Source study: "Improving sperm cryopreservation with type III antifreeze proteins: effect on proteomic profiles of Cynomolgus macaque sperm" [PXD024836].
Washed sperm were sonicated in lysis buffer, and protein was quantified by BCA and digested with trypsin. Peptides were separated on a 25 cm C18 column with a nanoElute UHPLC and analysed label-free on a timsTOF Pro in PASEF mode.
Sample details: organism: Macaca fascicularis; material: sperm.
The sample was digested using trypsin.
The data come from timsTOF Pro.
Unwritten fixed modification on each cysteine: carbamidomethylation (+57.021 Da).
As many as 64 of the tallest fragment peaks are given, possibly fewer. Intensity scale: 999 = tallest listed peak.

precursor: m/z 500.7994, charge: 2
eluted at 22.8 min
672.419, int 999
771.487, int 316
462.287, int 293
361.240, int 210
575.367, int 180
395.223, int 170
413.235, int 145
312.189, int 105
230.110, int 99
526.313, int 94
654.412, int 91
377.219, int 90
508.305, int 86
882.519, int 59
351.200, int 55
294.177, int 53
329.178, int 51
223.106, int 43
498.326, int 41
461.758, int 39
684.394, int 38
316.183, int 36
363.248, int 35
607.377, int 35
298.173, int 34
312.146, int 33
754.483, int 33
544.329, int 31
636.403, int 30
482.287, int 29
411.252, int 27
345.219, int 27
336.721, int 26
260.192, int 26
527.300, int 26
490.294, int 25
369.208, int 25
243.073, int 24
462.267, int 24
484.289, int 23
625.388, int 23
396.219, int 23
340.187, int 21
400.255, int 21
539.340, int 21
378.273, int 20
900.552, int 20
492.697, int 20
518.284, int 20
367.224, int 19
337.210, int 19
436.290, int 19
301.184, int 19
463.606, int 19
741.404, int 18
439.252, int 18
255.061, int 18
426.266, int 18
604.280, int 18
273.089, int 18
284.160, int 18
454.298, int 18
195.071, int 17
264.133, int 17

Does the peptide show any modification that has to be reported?
Modifications to report: none.

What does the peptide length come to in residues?
9 residues in total.

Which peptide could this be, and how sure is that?
TQVPLTTLK
Match confidence: firm, 99%

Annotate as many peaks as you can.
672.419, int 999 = y6
771.487, int 316 = y7
462.287, int 293 = y4
361.240, int 210 = y3
575.367, int 180 = y5
395.223, int 170 = unknown
413.235, int 145 = internal PLTT
312.189, int 105 = internal PLT
230.110, int 99 = b2
526.313, int 94 = internal PLTTL
654.412, int 91 = y6-18
377.219, int 90 = unknown
508.305, int 86 = unknown
882.519, int 59 = y8-17
351.200, int 55 = unknown
294.177, int 53 = internal PLT-18
329.178, int 51 = b3
223.106, int 43 = unknown
498.326, int 41 = unknown
461.758, int 39 = unknown
684.394, int 38 = unknown
316.183, int 36 = internal LTT
363.248, int 35 = unknown
607.377, int 35 = unknown
298.173, int 34 = internal LTT-18
312.146, int 33 = unknown
754.483, int 33 = unknown
544.329, int 31 = unknown
636.403, int 30 = unknown
482.287, int 29 = unknown
411.252, int 27 = internal VPLT
345.219, int 27 = unknown
336.721, int 26 = unknown
260.192, int 26 = y2
527.300, int 26 = unknown
490.294, int 25 = unknown
369.208, int 25 = unknown
243.073, int 24 = unknown
462.267, int 24 = unknown
484.289, int 23 = unknown
625.388, int 23 = unknown
396.219, int 23 = unknown
340.187, int 21 = unknown
400.255, int 21 = unknown
539.340, int 21 = unknown
378.273, int 20 = unknown
900.552, int 20 = unknown
492.697, int 20 = unknown
518.284, int 20 = unknown
367.224, int 19 = unknown
337.210, int 19 = unknown
436.290, int 19 = unknown
301.184, int 19 = a3
463.606, int 19 = unknown
741.404, int 18 = b7
439.252, int 18 = unknown
255.061, int 18 = unknown
426.266, int 18 = unknown
604.280, int 18 = unknown
273.089, int 18 = unknown
284.160, int 18 = unknown
454.298, int 18 = unknown
195.071, int 17 = unknown
264.133, int 17 = unknown

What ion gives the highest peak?
m/z 672.419 is assigned as y6, that is, the last 6 residues (PLTTLK), charge 1+.